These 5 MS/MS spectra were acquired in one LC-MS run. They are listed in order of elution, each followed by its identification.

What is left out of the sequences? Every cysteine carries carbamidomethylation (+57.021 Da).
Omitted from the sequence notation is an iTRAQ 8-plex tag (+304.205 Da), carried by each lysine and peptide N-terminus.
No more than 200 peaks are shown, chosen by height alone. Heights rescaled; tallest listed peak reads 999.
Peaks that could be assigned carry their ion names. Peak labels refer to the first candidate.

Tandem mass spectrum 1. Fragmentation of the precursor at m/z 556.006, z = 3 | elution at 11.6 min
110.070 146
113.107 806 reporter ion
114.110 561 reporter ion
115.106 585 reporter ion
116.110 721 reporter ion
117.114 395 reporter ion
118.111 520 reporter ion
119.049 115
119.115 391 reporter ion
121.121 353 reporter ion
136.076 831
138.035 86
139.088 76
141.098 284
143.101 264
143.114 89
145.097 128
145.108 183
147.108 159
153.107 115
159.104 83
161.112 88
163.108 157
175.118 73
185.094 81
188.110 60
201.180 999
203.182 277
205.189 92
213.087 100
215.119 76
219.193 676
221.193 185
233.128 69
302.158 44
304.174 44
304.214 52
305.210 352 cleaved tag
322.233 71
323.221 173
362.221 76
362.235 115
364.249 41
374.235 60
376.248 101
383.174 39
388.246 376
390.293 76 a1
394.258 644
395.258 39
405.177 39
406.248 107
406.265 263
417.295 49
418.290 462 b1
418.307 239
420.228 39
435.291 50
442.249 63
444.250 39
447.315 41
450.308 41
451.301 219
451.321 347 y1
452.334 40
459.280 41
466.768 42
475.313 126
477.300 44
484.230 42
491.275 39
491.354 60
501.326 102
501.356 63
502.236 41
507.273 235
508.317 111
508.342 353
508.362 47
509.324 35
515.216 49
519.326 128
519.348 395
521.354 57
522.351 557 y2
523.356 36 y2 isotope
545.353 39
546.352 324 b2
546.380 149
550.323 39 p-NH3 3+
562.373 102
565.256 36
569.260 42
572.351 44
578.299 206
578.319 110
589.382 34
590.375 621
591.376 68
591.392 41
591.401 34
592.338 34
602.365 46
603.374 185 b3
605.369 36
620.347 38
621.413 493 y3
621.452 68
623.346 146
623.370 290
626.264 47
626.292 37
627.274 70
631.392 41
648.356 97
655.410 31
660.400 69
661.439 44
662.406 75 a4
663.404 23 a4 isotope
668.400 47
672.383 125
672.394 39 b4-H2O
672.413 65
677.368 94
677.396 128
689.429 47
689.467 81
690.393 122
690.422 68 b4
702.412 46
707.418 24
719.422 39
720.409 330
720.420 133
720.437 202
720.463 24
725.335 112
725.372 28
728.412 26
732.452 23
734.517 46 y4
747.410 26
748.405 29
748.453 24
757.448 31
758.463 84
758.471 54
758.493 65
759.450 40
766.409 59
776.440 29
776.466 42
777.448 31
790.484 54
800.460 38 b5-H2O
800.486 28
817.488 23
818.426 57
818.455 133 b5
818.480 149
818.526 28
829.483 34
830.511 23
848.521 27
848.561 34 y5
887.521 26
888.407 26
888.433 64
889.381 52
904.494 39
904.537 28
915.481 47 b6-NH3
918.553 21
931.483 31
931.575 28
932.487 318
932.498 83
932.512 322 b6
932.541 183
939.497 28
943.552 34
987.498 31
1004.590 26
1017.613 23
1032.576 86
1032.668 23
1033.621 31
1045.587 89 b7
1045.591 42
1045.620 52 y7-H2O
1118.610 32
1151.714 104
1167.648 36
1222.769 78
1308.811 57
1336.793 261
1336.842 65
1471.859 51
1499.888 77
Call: IQGSQNIVAK, almost certain
Elemental formula: C59[13C]14H128N20[15N]2O21 | Protein: histidine kinase (Ahy_A03g010155, A0A445DLE0) | Position in protein: 1294-1303 | Measured neutral mass: 1664.996 Da

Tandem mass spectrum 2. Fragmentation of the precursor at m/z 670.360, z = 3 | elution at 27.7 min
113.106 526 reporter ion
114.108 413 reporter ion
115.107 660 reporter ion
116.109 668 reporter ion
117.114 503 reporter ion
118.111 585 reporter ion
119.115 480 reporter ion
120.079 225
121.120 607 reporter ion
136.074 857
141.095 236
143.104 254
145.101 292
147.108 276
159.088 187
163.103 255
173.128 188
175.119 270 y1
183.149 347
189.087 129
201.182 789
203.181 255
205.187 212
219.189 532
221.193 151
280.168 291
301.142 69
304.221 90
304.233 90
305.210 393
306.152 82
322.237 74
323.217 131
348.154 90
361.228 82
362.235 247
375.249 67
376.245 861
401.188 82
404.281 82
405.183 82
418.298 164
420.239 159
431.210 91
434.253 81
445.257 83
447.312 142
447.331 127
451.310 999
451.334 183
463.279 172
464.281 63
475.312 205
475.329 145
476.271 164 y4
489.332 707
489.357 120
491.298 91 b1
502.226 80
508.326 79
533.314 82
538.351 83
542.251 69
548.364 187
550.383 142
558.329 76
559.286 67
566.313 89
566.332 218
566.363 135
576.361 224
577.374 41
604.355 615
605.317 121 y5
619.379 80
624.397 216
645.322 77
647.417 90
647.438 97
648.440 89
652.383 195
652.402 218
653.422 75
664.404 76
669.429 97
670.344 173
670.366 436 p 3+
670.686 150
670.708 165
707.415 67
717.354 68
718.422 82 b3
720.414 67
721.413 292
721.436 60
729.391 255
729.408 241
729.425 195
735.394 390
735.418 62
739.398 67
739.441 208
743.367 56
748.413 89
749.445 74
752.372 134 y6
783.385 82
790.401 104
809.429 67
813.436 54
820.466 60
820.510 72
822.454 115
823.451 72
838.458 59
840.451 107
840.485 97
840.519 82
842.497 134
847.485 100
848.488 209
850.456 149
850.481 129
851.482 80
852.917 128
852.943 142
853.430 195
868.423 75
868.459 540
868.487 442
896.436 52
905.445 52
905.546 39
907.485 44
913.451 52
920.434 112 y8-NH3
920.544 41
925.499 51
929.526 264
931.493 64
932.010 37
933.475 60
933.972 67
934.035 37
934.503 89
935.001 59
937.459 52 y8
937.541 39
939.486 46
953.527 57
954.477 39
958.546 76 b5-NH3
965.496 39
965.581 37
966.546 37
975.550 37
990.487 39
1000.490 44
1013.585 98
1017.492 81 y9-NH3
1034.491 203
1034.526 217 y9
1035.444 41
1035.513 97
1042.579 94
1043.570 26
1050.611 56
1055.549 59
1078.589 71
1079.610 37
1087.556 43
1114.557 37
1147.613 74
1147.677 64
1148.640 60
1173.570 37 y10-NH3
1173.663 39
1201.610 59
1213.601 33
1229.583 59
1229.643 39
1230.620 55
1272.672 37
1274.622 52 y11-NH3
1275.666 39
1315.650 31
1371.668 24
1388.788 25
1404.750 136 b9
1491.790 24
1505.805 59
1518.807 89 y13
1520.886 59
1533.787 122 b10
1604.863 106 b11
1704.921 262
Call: WNITRPQGFEAVMR, highly likely
Elemental formula: C83[13C]7H141N26[15N]O23S | Measured neutral mass: 2008.058 Da

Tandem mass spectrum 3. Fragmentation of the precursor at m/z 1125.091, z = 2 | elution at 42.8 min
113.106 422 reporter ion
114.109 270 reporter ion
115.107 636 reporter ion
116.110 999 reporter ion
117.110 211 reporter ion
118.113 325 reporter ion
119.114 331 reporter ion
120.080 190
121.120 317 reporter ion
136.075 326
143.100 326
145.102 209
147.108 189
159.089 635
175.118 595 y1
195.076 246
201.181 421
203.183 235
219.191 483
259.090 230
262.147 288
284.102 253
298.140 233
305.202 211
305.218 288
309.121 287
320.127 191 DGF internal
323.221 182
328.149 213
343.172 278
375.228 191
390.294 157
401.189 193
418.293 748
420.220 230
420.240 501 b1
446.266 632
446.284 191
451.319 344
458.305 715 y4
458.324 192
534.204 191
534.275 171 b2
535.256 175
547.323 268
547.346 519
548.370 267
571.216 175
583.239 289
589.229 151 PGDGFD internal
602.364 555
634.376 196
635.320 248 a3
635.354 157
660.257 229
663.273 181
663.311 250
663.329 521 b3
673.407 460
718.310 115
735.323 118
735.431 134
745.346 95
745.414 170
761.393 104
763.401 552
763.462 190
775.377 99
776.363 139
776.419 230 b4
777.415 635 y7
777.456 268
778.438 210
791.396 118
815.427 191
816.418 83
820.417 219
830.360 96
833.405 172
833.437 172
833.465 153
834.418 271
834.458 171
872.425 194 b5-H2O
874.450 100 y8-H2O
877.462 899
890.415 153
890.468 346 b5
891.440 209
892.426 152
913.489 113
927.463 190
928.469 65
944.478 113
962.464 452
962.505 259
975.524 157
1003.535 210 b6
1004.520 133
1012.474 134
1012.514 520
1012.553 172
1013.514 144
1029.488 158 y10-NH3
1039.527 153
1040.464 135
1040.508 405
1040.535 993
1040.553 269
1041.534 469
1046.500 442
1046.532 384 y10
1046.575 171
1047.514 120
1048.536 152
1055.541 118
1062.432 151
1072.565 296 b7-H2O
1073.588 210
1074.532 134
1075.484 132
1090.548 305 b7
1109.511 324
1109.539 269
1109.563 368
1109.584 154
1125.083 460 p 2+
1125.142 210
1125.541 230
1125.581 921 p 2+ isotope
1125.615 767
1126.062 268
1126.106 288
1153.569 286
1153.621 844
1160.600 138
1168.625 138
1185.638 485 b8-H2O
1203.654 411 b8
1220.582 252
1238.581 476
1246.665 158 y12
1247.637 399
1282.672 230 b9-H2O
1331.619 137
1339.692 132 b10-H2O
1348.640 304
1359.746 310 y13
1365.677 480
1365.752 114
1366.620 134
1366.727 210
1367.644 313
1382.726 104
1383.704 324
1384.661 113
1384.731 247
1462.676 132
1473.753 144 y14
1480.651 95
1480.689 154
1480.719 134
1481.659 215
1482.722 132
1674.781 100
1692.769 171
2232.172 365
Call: DNEINLSLPGDGFDAIVR, almost certain
Elemental formula: C91[13C]7H157N26[15N]O33 | Protein: Peroxidase (Ahy_B06g085187, A0A444YTT6) | Position in protein: 88-105 | Measured neutral mass: 2248.167 Da
Further peaks fit a co-eluting peptide: IESEGGYIETWNPNNQEFECAGVALSR, charge 3, m/z 1125.54; its peaks: y6 602.364, b3 634.376, b6 877.462, y10 1109.539, y11 1238.581, b10 1383.704, y13 1480.689

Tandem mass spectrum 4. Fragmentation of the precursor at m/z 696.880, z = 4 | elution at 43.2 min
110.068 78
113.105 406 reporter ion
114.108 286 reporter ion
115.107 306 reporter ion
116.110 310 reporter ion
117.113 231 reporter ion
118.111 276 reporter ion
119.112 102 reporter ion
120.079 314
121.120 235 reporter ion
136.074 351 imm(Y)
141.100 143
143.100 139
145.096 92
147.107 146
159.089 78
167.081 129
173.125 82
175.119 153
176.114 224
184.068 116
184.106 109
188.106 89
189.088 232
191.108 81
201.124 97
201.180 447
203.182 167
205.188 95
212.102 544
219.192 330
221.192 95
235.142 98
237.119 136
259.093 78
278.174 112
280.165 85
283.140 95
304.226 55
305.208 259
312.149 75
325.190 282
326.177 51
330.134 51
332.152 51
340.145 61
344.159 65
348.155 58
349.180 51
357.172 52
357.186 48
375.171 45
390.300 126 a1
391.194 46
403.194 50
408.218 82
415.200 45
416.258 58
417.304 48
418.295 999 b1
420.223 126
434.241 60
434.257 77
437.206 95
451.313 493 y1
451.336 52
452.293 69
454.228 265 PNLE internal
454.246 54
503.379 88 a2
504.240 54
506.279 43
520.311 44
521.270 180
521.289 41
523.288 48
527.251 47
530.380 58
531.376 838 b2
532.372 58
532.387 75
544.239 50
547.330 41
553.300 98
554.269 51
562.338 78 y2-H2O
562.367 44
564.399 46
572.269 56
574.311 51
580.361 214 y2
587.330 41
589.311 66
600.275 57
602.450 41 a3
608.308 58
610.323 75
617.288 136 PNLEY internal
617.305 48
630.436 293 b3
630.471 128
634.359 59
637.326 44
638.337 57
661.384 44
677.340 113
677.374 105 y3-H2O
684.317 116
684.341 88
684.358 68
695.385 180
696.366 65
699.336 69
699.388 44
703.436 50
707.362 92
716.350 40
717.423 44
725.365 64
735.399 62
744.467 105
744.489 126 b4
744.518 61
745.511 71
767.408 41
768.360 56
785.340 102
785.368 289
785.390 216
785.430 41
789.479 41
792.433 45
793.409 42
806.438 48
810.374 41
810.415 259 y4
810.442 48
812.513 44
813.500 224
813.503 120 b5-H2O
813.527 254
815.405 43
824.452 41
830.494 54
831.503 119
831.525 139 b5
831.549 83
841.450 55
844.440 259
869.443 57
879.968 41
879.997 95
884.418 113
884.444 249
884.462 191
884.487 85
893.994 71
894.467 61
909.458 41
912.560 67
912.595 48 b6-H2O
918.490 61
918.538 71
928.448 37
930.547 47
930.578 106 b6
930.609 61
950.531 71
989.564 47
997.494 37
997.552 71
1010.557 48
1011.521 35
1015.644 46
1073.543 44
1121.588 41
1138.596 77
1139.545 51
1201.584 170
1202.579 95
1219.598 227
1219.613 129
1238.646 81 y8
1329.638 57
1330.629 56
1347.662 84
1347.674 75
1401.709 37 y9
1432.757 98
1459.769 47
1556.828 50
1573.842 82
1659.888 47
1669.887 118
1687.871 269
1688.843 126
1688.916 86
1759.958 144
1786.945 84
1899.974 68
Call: LLVNSVPNLEYVETVDDEK, almost certain
Elemental formula: C110[13C]14H202N28[15N]2O41 | Measured neutral mass: 2783.491 Da

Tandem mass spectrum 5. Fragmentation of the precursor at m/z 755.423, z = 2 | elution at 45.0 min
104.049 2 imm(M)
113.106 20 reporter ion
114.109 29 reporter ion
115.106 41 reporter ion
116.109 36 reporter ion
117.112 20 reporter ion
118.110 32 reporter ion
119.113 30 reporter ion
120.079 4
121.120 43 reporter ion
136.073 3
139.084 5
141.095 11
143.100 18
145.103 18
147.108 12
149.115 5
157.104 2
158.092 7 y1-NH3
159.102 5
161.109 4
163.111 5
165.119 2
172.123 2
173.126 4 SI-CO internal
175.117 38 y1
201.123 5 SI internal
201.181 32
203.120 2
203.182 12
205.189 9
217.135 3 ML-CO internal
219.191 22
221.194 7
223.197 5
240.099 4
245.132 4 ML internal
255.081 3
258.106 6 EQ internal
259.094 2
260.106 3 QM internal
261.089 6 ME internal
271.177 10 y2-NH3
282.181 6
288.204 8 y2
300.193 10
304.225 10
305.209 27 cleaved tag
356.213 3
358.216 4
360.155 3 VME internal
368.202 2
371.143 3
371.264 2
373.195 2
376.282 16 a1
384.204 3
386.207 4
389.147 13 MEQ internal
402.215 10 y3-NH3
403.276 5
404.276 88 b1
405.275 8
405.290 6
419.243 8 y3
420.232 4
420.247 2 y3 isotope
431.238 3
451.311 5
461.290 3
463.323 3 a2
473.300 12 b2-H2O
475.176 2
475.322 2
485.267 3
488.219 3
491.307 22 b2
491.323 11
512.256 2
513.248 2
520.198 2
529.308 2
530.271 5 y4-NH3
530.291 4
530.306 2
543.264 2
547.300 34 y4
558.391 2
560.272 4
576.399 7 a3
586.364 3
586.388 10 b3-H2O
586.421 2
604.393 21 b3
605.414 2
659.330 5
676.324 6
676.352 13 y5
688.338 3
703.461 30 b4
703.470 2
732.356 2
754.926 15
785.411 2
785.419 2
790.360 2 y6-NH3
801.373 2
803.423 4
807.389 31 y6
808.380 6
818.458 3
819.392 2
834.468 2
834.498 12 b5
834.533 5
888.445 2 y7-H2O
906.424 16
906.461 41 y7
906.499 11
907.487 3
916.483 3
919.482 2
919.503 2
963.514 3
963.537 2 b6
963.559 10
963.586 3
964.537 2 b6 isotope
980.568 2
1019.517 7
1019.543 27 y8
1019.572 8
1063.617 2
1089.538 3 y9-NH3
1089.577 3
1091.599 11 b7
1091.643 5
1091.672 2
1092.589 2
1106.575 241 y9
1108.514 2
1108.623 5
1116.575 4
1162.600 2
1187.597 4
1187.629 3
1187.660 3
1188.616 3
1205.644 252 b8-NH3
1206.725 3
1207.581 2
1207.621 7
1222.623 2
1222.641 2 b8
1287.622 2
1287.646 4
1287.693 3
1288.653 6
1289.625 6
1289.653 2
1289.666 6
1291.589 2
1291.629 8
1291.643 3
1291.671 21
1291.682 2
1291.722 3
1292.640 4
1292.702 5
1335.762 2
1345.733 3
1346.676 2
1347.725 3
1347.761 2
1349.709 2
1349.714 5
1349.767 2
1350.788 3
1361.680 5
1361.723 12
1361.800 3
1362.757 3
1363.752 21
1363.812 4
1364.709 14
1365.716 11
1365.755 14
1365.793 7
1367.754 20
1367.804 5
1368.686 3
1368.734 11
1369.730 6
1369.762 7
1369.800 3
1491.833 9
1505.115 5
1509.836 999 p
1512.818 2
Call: VSIVMEQMLR, almost certain
Elemental formula: C58[13C]7H116N17[15N]O18S2 | Measured neutral mass: 1508.831 Da

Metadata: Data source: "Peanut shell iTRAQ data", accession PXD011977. The specimen is from Arachis hypogaea. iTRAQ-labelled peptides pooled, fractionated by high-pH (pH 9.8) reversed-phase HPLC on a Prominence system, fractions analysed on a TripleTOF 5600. Recorded for this sample: run type: fraction series; material: shell; extract: high-pH reversed-phase peptide fraction; itraq channels: mixed treatment conditions. Protein cleavage by trypsin. Spectra were acquired on TripleTOF 5600.